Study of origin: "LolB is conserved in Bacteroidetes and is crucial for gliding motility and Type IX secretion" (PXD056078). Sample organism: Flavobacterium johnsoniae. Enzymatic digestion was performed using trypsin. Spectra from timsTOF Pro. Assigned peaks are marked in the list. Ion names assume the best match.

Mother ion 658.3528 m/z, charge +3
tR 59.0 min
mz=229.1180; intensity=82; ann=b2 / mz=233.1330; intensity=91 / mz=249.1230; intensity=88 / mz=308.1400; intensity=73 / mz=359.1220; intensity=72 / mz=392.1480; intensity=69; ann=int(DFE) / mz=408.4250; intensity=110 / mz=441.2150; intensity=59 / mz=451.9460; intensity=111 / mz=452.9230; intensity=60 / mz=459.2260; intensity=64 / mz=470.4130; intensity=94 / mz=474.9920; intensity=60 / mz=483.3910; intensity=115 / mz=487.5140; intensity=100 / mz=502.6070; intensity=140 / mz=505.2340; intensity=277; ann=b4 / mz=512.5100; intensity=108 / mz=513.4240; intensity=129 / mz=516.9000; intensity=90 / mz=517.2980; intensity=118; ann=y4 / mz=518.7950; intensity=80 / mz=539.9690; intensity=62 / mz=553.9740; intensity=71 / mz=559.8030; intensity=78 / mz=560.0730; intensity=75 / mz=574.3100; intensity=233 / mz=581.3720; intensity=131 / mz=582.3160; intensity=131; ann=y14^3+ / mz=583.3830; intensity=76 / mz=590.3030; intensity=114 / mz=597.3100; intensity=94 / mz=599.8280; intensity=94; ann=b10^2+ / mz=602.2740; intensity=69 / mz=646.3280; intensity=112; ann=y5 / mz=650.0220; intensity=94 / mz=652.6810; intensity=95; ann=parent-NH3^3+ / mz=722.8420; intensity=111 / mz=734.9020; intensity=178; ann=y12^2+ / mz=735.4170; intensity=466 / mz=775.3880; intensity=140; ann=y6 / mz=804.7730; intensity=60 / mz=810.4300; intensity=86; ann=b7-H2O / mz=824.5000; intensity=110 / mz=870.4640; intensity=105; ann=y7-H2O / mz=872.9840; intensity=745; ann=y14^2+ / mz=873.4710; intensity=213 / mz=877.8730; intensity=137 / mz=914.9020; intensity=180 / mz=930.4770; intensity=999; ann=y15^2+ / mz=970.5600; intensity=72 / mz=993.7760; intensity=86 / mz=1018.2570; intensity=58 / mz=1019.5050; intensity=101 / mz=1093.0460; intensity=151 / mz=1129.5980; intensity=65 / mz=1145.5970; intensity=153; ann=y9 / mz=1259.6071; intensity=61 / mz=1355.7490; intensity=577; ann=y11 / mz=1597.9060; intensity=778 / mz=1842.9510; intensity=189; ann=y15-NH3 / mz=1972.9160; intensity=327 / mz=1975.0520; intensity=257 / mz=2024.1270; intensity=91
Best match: LDFELPIKELEEQLEK
P(correct): 0.99
Mods: none; Elemental formula: C90H145N19O30; Matched intensity: 41%; Cleavages seen: 8 of 15; Source protein: Acetyl-coenzyme A carboxylase carboxyl transferase subunit alpha (accA, A5FNY7); Residues: 4-19; Precursor neutral mass: 1972.037 Da; Peptide ends: one end was not made by the enzyme